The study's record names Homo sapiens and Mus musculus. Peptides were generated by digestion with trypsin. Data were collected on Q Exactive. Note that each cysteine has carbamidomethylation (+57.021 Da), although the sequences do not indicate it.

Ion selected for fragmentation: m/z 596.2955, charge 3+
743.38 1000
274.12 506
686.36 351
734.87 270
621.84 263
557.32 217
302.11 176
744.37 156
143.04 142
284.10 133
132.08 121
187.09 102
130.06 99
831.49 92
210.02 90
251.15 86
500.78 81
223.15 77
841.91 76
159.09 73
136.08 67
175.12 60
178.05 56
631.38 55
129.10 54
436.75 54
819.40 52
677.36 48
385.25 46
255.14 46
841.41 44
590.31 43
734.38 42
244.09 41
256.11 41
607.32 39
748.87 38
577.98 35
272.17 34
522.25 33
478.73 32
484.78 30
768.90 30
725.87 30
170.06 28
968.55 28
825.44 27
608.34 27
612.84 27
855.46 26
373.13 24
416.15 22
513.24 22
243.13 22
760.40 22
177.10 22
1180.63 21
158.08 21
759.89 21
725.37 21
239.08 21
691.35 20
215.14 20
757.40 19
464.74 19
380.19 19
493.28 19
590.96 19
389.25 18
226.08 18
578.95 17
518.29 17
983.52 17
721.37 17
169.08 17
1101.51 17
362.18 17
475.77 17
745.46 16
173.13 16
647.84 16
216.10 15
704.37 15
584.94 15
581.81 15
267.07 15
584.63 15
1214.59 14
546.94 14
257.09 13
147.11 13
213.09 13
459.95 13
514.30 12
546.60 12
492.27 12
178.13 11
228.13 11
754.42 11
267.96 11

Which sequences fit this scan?
DWNEELQTTRELPR (near certain)

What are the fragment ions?
743.38 y_12++
274.12 a_2+
686.36 y_11++
734.87 y_12-NH3++
621.84 y_10++
557.32 y_9++
302.11 b_2+
284.10 b_2-H2O+
500.78 y_8++
159.09 immonium W
175.12 y_1+
436.75 y_7++
677.36 y_11-H2O++
385.25 y_3+
255.14 y_2-NH3+
734.38 y_12-H2O++
244.09 internal-NE
272.17 y_2+
612.84 y_10-H2O++
855.46 y_7-NH3+
373.13 internal-NEE
416.15 b_3+
243.13 internal-EL
215.14 internal-EL-CO
226.08 internal-NE-H2O
983.52 y_8-NH3+
216.10 internal-NE-CO
514.30 y_4+
492.27 y_8-NH3++
754.42 y_6-NH3+

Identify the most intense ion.
m/z 743.38, ion y_12++, the last 12 residues (NEELQTTRELPR), charge 2+.